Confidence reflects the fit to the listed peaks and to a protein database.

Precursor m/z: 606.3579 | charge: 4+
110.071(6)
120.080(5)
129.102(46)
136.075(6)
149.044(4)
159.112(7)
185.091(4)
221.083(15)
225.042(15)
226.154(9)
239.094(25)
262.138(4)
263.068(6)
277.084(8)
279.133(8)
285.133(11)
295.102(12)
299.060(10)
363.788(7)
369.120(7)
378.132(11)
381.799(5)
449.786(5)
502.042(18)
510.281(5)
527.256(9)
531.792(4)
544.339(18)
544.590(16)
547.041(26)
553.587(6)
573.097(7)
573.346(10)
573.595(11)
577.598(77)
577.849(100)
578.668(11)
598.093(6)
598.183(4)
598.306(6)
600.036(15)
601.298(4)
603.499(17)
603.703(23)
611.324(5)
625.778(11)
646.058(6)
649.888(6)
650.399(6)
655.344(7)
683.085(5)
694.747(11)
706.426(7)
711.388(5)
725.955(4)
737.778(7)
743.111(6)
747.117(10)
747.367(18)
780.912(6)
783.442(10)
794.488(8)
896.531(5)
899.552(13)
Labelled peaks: y2 +KD = 262.138; y5 +GHA = 527.256; y6 +K = 655.344; y7 +K = 783.442; y8 +I = 896.531; y13++ = 725.955; y14++ +H = 794.488; y16++ +PL = 899.552; y16+++ = 600.036; y18+++ +FH = 694.747; y20++++ +PK = 577.598; a2 = 185.091; Imm-H = 110.071; Imm-F = 120.080; y20++++ iso1 = 577.849
Proposed sequence: DPKFHPLHSKIIIIKKGHAKD [probable]
Modifications: none | Chemical formula: C113H184N32O27 | Monoisotopic mass: 2421.4009 Da | Error: +0.7 ppm | Protein: Insulin-like growth factor-binding protein 3 (IGFBP3, P17936) | Residues whose order the peaks leave open: P2-K3, F4-H5, P6-L7, S9-I13, G17-A19, K20-D21

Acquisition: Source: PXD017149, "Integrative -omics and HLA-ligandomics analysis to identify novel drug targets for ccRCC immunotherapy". Organism of origin: Homo sapiens. HLA ligandomics of clear cell renal cell carcinoma tumors, paired non-tumor kidney tissue and benign tissues was used to find tumor-exclusive HLA-presented peptides. These were intersected with ccRCC-enriched pathway genes from transcriptomics to propose immunotherapy targets. Sample details: material: tumor tissue; clinical group: clear cell renal cell carcinoma; extract: HLA class II peptides (Tü39 and L243 immunoprecipitation). These are peptides measured without any protease digest. Instrument = LTQ Orbitrap; fragmentation = HCD.